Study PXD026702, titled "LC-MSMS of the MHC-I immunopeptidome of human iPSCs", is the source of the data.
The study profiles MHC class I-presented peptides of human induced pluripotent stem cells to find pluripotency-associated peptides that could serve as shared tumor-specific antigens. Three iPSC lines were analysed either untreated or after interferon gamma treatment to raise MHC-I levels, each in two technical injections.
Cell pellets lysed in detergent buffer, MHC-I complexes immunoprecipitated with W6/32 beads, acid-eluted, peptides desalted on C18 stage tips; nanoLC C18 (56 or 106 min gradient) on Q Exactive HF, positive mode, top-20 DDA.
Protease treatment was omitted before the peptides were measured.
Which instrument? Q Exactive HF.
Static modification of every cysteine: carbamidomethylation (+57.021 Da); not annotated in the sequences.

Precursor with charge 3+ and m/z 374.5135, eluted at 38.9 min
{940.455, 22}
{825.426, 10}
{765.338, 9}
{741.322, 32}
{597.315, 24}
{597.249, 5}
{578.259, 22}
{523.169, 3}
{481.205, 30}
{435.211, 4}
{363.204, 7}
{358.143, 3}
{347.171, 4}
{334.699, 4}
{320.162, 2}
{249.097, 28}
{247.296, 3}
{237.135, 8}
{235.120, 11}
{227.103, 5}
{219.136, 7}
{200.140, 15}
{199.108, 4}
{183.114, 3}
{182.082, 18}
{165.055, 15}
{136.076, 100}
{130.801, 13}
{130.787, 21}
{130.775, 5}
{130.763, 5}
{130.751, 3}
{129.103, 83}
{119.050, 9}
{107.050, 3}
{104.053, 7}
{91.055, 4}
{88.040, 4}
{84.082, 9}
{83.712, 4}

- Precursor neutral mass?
  Computed: 1120.519 Da. Method: (m/z − 1.00728) × 3.

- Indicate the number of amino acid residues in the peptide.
  9 residues long.

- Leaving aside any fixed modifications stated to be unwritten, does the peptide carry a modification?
  No, none.

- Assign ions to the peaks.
  y1+ +Y 182.082; b2+ +AK 200.140; b3+ +Y 363.204; b5+ +PH 597.315; b7+ +VE 825.426; b8+ +D 940.455; y6-H2O+ 741.322; b2-NH3+ 183.114; int(PH) 235.120; int(HV) 237.135; int(HVED) 481.205; int(PHVED) 578.259; imm. K-NH3 84.082; imm. D 88.040; imm. Y 136.076

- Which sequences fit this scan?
  AKYPHVEDY (confidence 98%)

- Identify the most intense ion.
  For m/z 136.076, the assignment is imm. Y: the immonium ion of tyrosine.

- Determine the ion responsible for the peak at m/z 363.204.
  The ion b3+ accounts for m/z 363.204: the first 3 residues (AKY), charge 1+.

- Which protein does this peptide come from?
  Proteasome activator complex subunit 3 (PSME3, P61289), residues 194 to 202.

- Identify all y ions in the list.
  y1.